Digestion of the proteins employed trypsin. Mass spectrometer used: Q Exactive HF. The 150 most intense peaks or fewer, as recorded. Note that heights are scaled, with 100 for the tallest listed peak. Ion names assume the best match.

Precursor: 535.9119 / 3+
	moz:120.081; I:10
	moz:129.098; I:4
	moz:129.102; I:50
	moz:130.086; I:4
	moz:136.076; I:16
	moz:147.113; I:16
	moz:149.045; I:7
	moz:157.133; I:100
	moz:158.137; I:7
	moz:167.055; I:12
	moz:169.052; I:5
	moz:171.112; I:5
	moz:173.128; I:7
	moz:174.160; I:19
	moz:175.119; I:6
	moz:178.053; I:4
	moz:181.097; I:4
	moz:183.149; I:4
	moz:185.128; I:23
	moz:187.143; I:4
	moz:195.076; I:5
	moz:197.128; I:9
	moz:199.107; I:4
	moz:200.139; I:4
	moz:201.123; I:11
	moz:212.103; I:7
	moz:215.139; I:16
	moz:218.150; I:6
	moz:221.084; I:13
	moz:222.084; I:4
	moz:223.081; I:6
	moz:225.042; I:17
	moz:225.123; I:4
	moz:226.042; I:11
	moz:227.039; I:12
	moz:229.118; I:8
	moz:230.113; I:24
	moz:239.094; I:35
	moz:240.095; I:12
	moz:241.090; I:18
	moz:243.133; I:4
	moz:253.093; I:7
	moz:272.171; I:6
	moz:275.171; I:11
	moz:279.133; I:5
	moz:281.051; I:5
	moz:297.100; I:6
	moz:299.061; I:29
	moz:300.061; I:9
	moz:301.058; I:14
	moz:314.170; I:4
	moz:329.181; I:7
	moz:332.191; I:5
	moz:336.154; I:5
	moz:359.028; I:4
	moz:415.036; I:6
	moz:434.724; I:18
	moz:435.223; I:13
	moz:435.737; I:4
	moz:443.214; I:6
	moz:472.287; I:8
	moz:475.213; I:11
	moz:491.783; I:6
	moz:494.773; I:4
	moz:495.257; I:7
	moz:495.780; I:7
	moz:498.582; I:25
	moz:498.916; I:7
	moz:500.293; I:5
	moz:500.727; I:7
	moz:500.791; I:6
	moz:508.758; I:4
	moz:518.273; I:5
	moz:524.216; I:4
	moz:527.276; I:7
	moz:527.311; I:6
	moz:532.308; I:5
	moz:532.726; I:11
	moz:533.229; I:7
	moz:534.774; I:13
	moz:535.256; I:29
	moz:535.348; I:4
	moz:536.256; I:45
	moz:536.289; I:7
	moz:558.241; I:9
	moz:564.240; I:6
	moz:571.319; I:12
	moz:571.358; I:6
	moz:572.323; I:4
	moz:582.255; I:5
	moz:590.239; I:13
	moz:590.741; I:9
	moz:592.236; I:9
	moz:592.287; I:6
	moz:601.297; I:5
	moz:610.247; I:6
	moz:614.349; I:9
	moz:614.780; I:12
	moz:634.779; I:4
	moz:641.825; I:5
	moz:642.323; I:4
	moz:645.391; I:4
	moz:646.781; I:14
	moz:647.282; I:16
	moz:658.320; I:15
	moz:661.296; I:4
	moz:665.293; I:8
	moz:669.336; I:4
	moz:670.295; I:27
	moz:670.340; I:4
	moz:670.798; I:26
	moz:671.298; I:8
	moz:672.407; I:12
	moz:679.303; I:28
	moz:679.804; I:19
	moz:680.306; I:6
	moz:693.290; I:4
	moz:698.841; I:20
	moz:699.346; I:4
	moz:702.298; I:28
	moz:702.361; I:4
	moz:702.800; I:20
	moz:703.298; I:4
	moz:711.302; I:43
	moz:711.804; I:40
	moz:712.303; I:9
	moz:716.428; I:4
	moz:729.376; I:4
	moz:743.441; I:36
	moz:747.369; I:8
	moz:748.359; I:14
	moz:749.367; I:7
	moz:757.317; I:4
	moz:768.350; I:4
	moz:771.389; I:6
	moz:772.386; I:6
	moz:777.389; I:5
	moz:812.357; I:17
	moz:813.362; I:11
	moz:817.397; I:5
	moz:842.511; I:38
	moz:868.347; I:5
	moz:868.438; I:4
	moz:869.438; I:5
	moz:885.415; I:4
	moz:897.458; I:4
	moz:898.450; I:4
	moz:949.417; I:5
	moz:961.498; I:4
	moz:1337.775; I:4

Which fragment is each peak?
[(147.113, "y1 +K"), (218.150, "y2 +A"), (275.171, "y3 +G"), (665.293, "y6 +ENM(ox)"), (812.357, "y7 +F"), (949.417, "y8 +H"), (475.213, "y8^2"), (532.726, "y9^2 +D"), (590.239, "y10^2 +D"), (646.781, "y11^2 +L"), (711.302, "y12^2 +E"), (185.128, "b2 +AI"), (314.170, "b3 +E"), (129.102, "y1-18"), (130.086, "y1-17"), (200.139, "y2-18"), (201.123, "y2-17"), (601.297, "y6-64"), (647.282, "y6-18"), (748.359, "y7-64"), (885.415, "y8-64"), (443.214, "y8-64^2"), (500.727, "y9-64^2"), (524.216, "y9-17^2"), (558.241, "y10-64^2"), (614.780, "y11-64^2"), (679.303, "y12-64^2"), (702.298, "y12-18^2"), (157.133, "a2"), (120.081, "imm. F"), (158.137, "a2 isotope"), (533.229, "y9^2 isotope"), (590.741, "y10^2 isotope"), (679.804, "y12-64^2 isotope"), (680.306, "y12-64^2 2nd isotope"), (702.800, "y12-18^2 isotope"), (703.298, "y12-18^2 2nd isotope"), (711.804, "y12^2 isotope"), (712.303, "y12^2 2nd isotope"), (749.367, "y7-64 isotope"), (813.362, "y7 isotope")]

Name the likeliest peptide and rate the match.
AIELDDHFENM(ox)GAK
Estimated confidence: high

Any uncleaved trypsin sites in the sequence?
No.

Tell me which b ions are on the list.
b2 and b3.

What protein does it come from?
Chaperonin GroEL (groEL, Q88YM5, Lactiplantibacillus plantarum), residues 58 to 71 (not unique: other genes encoding it, 1).